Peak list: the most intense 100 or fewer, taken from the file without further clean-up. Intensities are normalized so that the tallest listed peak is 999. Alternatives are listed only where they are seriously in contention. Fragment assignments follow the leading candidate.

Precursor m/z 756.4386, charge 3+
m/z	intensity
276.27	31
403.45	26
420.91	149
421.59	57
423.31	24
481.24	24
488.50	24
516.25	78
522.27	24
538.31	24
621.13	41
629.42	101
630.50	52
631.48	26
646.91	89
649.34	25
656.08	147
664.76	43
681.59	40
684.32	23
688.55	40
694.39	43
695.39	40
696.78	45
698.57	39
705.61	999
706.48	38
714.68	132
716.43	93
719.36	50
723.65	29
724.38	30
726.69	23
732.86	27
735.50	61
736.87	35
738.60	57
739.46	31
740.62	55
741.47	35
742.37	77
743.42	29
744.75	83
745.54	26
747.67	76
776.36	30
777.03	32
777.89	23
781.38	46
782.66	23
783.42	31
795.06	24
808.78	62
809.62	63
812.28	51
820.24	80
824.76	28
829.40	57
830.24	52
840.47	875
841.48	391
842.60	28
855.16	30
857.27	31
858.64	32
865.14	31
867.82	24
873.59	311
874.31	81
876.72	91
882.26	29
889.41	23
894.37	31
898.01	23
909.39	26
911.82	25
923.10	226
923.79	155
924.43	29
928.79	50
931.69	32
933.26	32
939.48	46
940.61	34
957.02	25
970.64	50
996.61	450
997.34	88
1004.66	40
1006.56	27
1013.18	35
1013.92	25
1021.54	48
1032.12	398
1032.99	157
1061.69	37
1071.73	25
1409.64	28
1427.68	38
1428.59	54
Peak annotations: 840.47 -> y8, 420.91 -> y8++, 939.48 -> y9 +V, 876.72 -> y17++, 516.25 -> b5, 629.42 -> b6 +I, 716.43 -> b7 +S, 1427.68 -> b14, 714.68 -> b14++, 656.08 -> b13-H2O++, 705.61 -> b14-H2O++, 841.48 -> y8 M+1, 940.61 -> y9 M+1
Assignment: AFIAIISNPVNSTVPIAAEVLK
Probability: 0.99
Alternative assignments: n/a
Elemental formula: C105H175N25O30
Calculated monoisotopic mass: 2266.2937 Da
Precursor error: +0.1 ppm
Explained intensity: 39%
Taxon: Bemisia tabaci
Order not shown by the fragments: A1-I5, N8-T13, P15-K22

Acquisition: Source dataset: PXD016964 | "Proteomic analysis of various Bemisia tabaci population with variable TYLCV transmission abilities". Sample source (organism): Bemisia tabaci. Conditions of this sample: material: whole adult insects; medium: cotton seedlings. The protease used was trypsin. MS/MS acquired on LTQ Orbitrap Velos. Expect fragment mass errors of up to 0.5 m/z.